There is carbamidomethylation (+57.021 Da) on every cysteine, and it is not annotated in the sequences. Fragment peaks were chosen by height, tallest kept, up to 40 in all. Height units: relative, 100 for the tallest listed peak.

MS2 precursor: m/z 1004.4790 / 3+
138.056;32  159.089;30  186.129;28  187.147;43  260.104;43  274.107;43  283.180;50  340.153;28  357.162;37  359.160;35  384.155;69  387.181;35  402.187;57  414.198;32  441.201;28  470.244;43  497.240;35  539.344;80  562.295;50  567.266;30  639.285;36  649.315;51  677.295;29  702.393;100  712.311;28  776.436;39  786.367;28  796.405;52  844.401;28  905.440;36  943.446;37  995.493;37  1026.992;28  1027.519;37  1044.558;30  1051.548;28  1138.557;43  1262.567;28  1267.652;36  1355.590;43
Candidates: {"RRTDEDAVLMDGMTESDTASVNENGLGK": "tentative"}
What each peak is:
m/z 387.181: b6^2
m/z 844.401: b7
m/z 943.446: b8
m/z 1262.567: b23^2

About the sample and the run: The sample comes from Homo sapiens. Peptides were produced with trypsin as the protease. Run on TripleTOF 5600.